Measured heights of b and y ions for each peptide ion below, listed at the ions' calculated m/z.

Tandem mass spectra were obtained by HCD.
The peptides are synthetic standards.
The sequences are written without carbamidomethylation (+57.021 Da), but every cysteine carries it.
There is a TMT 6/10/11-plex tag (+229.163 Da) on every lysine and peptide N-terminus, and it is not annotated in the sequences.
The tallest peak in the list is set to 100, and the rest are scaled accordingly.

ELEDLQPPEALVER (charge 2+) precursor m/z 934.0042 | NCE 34
-----
(910.499;100) = y8
(957.509;96) = b6
(716.366;92) = b4
(359.213;42) = b1
(1151.642;42) = y10
(175.119;29) = y1
(829.450;29) = b5
(472.297;21) = b2
(587.351;21) = y5
(601.339;21) = b3
(1038.558;12) = y9
(1266.669;12) = y11
(813.446;8) = y7
(1395.711;8) = y12
(1508.796;8) = y13
(304.162;4) = y2
-----

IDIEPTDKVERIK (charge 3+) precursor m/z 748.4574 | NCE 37
-----
(615.919;100) = y6(2+)
(458.281;78) = b2
(772.482;70) = y9(2+)
(376.276;49) = y1
(700.408;46) = b4
(893.546;44) = y11(2+)
(343.254;37) = b1
(951.059;36) = y12(2+)
(1013.535;21) = b7
(571.365;18) = b3
(837.004;15) = y10(2+)
(323.234;13) = y3(2+)
(489.360;11) = y2
(673.432;11) = y7(2+)
(645.461;9) = y3
(685.900;8) = b8(2+)
(878.006;6) = b11(2+)
(799.956;5) = b10(2+)
(934.548;5) = b12(2+)
(873.572;4) = y5
-----

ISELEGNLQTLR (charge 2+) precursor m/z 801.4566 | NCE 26
-----
(801.456;100) = y7
(343.254;1) = b1
(1259.659;1) = y11
(175.119;1) = y1
(559.329;1) = b3
(1043.584;1) = y9
(672.413;1) = b4
(430.286;1) = b2
(930.500;1) = y8
(972.520;1) = b7
(1085.604;1) = b8
(1213.663;1) = b9
(389.251;1) = y3
(288.203;1) = y2
(630.393;1) = y5
(858.477;1) = b6
(744.436;1) = y6
(1314.710;1) = b10
-----

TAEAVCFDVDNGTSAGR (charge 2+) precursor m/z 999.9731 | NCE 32
-----
(662.322;100) = y7
(876.417;62) = y9
(531.298;53) = b3
(701.403;48) = b5
(602.335;43) = b4
(1123.529;34) = b8
(331.218;28) = b1
(1337.625;24) = b10
(402.255;19) = b2
(861.434;18) = b6
(1298.543;16) = y12
(777.349;12) = y8
(1008.502;10) = b7
(175.119;9) = y1
(390.210;9) = y4
(1138.512;9) = y11
(1397.611;9) = y13
(303.178;7) = y3
(1468.649;7) = y14
(548.279;6) = y6
(1222.598;5) = b9
(1668.728;5) = y16
(232.140;4) = y2
-----

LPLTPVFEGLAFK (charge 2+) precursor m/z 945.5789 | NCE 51
-----
(343.254;100) = b1
(376.276;31) = y1
(440.307;22) = b2
(523.344;16) = y2
(553.391;12) = b3
(594.381;10) = y3
(654.439;6) = b4
(764.487;3) = y5
(707.465;2) = y4
(893.529;1) = y6
-----

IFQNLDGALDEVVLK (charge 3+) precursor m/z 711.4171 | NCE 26
-----
(588.428;100) = y3
(489.360;99) = y2
(376.276;88) = y1
(1088.594;54) = b8
(687.497;21) = y4
(931.566;21) = y6
(1201.678;21) = b9
(845.508;17) = b5
(960.535;16) = b6
(732.424;12) = b4
(1017.557;12) = b7
(816.539;10) = y5
(1445.747;10) = b11
(343.254;7) = b1
(618.381;7) = b3
(1316.705;6) = b10
(1044.650;4) = y7
(344.252;2) = y4(2+)
-----

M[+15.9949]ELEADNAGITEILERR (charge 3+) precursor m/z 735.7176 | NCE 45
-----
(175.119;100) = y1
(166.114;29) = y2(2+)
(506.248;23) = b2
(636.357;20) = y11(2+)
(619.332;16) = b3
(331.220;15) = y2
(748.375;14) = b4
(343.719;12) = y5(2+)
(377.206;8) = b1
(458.764;6) = y7(2+)
(934.439;6) = b6
(543.817;5) = y9(2+)
(573.347;5) = y4
(460.263;4) = y3
(515.306;4) = y8(2+)
(579.336;4) = y10(2+)
(686.431;3) = y5
(729.389;3) = y13(2+)
(819.412;3) = b5
(1048.482;3) = b7
(815.473;2) = y6
(1086.627;2) = y9
-----

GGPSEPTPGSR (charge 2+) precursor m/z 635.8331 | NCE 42
-----
(614.326;100) = y6
(657.341;96) = b5
(175.119;45) = y1
(416.225;30) = y4
(855.441;28) = b7
(344.213;27) = b2
(528.298;26) = b4
(287.192;24) = b1
(754.393;13) = b6
(259.140;12) = y5(2+)
(927.453;11) = y9
(984.474;10) = y10
(441.266;6) = b3
(1096.547;6) = b10
(262.151;5) = y2
(830.400;5) = y8
-----

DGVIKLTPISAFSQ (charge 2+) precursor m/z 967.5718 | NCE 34
-----
(345.197;100) = b1
(593.384;40) = b7(2+)
(777.487;29) = b11(2+)
(741.968;27) = b10(2+)
(698.452;26) = b9(2+)
(234.108;19) = y2
(851.021;15) = b12(2+)
(147.076;10) = y1
(894.537;9) = b13(2+)
(501.287;7) = b3
(971.629;7) = b5
(1185.761;7) = b7
(614.371;6) = b4
(749.383;6) = y7
(1084.713;6) = b6
(1589.946;6) = y13
(381.177;5) = y3
(641.910;4) = b8(2+)
(402.219;3) = b2
(539.246;2) = y5
(1320.772;2) = y10
(1395.898;2) = b9
(1553.967;1) = b11
-----

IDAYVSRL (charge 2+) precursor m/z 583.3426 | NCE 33
-----
(458.281;100) = b2
(708.404;82) = y6
(692.382;72) = b4
(517.795;60) = b7(2+)
(791.450;52) = b5
(823.431;41) = y7
(529.318;33) = b3
(343.254;32) = b1
(878.482;17) = b6
(132.102;7) = y1
(637.367;7) = y5
(375.235;5) = y3
(474.303;5) = y4
(288.203;4) = y2
-----